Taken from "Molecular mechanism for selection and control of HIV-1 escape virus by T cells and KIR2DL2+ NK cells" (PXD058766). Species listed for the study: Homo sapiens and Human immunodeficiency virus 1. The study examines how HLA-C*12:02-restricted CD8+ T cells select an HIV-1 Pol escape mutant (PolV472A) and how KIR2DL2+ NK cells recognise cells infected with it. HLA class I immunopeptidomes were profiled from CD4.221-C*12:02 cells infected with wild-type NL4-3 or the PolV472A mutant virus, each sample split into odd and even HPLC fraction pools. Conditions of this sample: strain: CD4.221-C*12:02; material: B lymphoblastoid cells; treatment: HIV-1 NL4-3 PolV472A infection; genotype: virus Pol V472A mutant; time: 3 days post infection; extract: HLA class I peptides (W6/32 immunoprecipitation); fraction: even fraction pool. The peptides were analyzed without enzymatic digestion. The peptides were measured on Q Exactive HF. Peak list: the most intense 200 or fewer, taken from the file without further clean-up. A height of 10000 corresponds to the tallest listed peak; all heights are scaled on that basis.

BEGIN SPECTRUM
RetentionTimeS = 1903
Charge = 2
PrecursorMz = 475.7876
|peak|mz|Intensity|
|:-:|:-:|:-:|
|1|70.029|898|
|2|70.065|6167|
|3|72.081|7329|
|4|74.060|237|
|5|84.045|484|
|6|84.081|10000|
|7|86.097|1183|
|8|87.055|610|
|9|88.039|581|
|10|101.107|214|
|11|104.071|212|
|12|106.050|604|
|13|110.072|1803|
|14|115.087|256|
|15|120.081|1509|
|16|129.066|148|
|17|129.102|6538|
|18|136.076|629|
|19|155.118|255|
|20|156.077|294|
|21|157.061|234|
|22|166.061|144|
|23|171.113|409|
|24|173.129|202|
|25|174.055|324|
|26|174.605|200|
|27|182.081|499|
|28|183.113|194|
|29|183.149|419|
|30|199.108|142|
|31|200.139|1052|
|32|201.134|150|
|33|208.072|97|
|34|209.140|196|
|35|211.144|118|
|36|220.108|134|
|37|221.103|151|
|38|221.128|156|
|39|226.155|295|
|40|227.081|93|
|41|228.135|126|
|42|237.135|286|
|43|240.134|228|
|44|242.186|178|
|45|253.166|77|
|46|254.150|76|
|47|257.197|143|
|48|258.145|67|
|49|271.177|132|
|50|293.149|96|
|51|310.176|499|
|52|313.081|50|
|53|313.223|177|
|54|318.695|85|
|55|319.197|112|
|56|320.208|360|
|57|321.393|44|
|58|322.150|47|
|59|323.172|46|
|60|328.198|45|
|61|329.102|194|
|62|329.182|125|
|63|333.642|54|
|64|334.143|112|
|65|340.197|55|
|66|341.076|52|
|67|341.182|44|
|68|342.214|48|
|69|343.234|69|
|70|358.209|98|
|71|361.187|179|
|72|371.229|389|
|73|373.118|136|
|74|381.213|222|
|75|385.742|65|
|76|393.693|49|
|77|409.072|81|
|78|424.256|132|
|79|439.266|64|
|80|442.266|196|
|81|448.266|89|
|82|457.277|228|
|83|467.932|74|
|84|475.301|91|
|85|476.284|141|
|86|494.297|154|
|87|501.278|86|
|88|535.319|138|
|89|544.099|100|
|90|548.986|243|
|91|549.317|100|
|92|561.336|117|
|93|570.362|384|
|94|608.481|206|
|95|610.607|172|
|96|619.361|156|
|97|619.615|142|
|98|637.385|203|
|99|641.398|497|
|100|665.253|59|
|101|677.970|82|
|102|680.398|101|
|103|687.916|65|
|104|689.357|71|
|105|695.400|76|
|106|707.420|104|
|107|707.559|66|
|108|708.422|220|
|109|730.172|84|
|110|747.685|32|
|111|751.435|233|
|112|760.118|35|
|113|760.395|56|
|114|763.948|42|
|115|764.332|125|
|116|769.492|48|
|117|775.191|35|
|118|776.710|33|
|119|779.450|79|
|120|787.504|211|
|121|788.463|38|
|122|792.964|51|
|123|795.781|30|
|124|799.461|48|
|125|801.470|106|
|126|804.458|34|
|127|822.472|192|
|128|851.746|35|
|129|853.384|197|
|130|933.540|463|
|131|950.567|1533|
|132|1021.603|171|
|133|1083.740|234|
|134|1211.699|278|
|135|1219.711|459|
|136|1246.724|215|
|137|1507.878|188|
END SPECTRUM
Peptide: KAASVIAKY
Estimated probability: 0.99
Mods: none; Chemical formula: C44H75N11O12; Calculated mass: 949.5597 Da; Precursor error: +1.0 ppm; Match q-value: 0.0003; Measured neutral mass: 949.561 Da; Order not fixed by the main ion series: none
Explained peaks: [(72.081, "imm. V"), (84.081, "imm. K-NH3"), (86.097, "imm. L/I"), (101.107, "a1"), (136.076, "imm. Y"), (182.081, "y1"), (183.113, "b2-NH3"), (200.139, "b2"), (240.134, "int. ASV-H2O"), (253.166, "b3-H2O"), (254.150, "b3-NH3"), (258.145, "int. ASV"), (271.177, "b3"), (293.149, "y2-NH3"), (310.176, "y2"), (313.223, "int. IAK"), (329.182, "int. AASV"), (340.197, "b4-H2O"), (341.182, "b4-NH3"), (358.209, "b4"), (371.229, "int. ASVI"), (381.213, "y3"), (439.266, "b5-H2O"), (457.277, "b5"), (476.284, "y4-H2O"), (494.297, "y4"), (570.362, "b6"), (641.398, "b7"), (680.398, "y6"), (751.435, "y7"), (769.492, "b8"), (804.458, "y8-H2O"), (822.472, "y8"), (950.567, "precursor")]